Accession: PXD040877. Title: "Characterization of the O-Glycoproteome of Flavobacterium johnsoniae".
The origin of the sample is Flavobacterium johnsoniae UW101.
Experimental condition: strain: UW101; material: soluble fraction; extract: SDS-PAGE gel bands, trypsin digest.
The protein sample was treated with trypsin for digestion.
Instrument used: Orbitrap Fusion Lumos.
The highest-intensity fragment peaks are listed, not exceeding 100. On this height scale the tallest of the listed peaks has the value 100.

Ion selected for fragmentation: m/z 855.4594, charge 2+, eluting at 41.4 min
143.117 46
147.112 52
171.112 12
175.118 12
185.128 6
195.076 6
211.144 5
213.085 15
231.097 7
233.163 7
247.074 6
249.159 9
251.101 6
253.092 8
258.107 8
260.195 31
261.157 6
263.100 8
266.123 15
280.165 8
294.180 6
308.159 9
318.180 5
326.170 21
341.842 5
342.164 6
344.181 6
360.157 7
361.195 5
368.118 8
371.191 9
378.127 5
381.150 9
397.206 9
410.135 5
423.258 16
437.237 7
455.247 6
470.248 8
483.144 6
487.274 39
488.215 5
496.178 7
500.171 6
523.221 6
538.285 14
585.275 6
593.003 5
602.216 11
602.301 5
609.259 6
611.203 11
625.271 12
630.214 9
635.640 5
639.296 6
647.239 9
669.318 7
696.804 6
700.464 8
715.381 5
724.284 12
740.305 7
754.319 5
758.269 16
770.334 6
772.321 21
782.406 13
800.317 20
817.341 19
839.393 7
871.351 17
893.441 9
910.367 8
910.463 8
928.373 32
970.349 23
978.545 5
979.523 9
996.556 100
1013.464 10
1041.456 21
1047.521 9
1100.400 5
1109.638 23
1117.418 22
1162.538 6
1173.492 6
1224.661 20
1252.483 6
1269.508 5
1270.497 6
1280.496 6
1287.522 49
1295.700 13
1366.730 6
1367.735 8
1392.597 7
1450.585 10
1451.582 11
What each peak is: none made
Hits: no confident match
Precursor neutral mass: 1708.904 Da